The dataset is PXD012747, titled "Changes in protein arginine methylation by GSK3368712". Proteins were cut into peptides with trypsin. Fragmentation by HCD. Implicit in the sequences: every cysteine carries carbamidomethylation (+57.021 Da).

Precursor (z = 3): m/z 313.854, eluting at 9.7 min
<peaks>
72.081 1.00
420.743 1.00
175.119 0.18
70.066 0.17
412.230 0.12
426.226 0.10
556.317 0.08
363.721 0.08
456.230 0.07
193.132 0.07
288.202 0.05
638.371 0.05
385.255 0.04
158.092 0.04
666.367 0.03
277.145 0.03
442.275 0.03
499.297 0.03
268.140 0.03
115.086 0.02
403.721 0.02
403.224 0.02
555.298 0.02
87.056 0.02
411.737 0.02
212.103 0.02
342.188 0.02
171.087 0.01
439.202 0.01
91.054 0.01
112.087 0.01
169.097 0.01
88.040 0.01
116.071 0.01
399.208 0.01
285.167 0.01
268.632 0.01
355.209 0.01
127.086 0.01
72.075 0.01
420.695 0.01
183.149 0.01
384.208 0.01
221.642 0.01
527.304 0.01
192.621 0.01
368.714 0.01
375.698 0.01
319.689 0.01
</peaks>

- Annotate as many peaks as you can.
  {"175.12": "y_1 +R", "288.20": "y_2 +I", "385.26": "y_3 +P", "193.13": "y_3++", "442.28": "y_4 +G", "221.64": "y_4++", "499.30": "y_5 +G", "556.32": "y_6 +G", "363.72": "y_7++ +R(+14.02)", "420.74": "y_8++ +N", "192.62": "b_3++ +VNR(+14.02)", "555.30": "b_6 +GGG", "158.09": "y_1-NH3", "355.21": "y_7-NH3++", "412.23": "y_8-NH3++", "527.30": "a_6", "212.10": "internal GGP", "285.17": "internal NR(+14.02)", "342.19": "internal NR(+14.02)G", "399.21": "internal NR(+14.02)GG", "70.07": "Imm-P", "72.08": "Imm-V", "87.06": "Imm-N", "112.09": "Imm-R-NH3"}

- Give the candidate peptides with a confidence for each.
  VNR(+14.02)GGGPIR
Chance of being right: 0.99

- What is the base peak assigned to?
  Identity of m/z 72.081: Imm-V - the immonium ion of valine.

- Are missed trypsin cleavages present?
  No missed cleavages.

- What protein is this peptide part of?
  THO complex subunit 4 (ALYREF, Q86V81), residues 48 to 56.

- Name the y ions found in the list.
  y1, y2, y3, y4, y5, y6, y7 and y8.